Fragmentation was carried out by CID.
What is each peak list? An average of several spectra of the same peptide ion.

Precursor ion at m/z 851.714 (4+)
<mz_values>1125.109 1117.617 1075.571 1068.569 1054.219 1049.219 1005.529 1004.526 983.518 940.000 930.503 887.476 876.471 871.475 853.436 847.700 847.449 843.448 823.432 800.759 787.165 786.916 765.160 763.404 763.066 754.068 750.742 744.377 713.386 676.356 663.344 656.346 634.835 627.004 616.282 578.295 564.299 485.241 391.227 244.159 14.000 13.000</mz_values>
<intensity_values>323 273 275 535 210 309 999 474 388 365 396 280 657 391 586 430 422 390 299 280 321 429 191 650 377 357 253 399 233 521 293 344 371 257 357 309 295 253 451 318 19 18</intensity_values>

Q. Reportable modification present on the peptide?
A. No modification to report.

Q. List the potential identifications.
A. IFSHMKPNSILGLSHGFLLGHLQSLGLDFPK
Estimated probability: 99%

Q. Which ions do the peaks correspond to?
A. 244.159 -> y2, 391.227 -> y3, 676.356 -> y6, 876.471 -> y8, 1004.526 -> y9, 1117.617 -> y10, 656.346 -> y12^2, 871.475 -> y16^2, 940.000 -> y17^2, 627.004 -> y17^3, 983.518 -> y18^2, 1068.569 -> y20^2, 1125.109 -> y21^2, 887.476 -> y25^3, 823.432 -> y30^4, 485.241 -> b4, 616.282 -> b5, 744.377 -> b6, 578.295 -> b10^2, 634.835 -> b11^2, 663.344 -> b12^2, 763.404 -> b14^2, 1075.571 -> b20^2, 763.066 -> b21^3, 800.759 -> b22^3, 843.448 -> b23^3, 1054.219 -> b29^3, 847.449 -> precursor-17^4, 847.700 -> precursor-17^4 13C